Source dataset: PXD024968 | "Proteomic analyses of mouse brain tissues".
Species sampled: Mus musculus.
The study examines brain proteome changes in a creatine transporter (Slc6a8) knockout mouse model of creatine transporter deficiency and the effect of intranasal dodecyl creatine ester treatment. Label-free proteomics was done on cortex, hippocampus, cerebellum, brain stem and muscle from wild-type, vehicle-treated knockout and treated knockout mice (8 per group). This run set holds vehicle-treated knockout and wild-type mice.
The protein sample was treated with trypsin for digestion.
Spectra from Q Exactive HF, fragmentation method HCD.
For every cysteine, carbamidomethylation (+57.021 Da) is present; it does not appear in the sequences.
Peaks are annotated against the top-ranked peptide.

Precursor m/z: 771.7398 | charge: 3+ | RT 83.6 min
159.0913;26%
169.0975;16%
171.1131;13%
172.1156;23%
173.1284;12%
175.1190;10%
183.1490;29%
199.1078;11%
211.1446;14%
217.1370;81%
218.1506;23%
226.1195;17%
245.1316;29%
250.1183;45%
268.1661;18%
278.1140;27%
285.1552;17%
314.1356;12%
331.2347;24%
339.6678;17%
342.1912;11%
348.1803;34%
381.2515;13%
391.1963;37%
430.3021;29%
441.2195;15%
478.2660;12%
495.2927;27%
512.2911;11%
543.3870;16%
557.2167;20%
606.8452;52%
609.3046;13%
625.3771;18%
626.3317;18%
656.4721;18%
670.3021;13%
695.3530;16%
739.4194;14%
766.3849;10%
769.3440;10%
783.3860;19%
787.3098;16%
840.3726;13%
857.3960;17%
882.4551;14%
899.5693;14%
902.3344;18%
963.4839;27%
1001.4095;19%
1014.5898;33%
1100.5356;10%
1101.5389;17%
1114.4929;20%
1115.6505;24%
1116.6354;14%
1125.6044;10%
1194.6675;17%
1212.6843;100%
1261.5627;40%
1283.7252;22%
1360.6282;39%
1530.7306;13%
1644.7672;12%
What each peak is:
218.1506: y2
331.2347: y3
430.3021: y4
543.3870: y5
656.4721: y6
899.5693: y8
1014.5898: y9
1115.6505: y10
1212.6843: y11
606.8452: y11++
1283.7252: y12
245.1316: b2
342.1912: b3
512.2911: b5
625.3771: b6
739.4194: b7
1101.5389: b10
1194.6675: y11-H2O
217.1370: a2
268.1661: int(PIG)
285.1552: int(GLN)
314.1356: int(PTD)
381.2515: int(LPIG)
495.2927: int(PIGLN)
626.3317: int(PIGLNM)
670.3021: int(PTDQDL)
Match: MLPIGLNMCAPTDQDLIVLAK
Assignment confidence: 99%
PTMs: only the fixed ones
Monoisotopic mass: 2312.1942 Da
Matched intensity: 48%
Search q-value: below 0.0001
From protein: Ryanodine receptor 1 (Ryr1, E9PZQ0)
Protein's organism: Mus musculus
Measured neutral mass: 2312.198 Da